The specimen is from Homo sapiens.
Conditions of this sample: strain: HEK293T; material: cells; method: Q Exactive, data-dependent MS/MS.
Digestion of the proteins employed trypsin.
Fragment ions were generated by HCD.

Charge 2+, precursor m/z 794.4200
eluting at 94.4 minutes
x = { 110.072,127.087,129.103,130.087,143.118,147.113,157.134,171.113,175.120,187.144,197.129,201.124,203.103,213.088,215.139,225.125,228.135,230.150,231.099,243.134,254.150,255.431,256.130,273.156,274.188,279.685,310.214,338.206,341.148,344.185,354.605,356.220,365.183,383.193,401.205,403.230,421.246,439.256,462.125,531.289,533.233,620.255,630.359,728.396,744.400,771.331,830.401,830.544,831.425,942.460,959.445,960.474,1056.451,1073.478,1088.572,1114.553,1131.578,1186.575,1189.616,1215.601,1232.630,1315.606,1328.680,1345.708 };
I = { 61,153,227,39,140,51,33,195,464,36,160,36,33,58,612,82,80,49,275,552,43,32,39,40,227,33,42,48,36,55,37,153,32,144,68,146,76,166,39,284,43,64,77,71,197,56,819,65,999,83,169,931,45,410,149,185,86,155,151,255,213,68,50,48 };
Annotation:
| m/z | ion |
|---|---|
| 831.425 | y7 |
| 960.474 | y8 |
| 215.139 | a2 |
| 243.134 | b2 |
| 175.120 | y1 |
| 531.289 | y4 |
| 1215.601 | y10-NH3 |
| 274.188 | y2 |
| 1232.630 | y10 |
| 744.400 | y6 |
| 1114.553 | y9-NH3 |
| 439.256 | b4-H2O |
| 356.220 | b3 |
| 403.230 | y3 |
| 1131.578 | y9 |
| 942.460 | y8-H2O |
| 225.125 | b2-H2O |
| 228.135 | internal-VQ |
| 630.359 | y5 |
| 1328.680 | y11-NH3 |
| 1345.708 | y11 |
| 338.206 | b3-H2O |
| 273.156 | internal-TK(carb) |
Likeliest peptide: EILTK(carb)ESNVQEVR [0.99]
PTMs: carbamylation on K5; Calculated mass: 1586.8264 Da; Mass error: -0.6 ppm; Intensity explained: 57%; Measured neutral mass: 1586.825 Da; Residues whose order the peaks leave open: E1-I2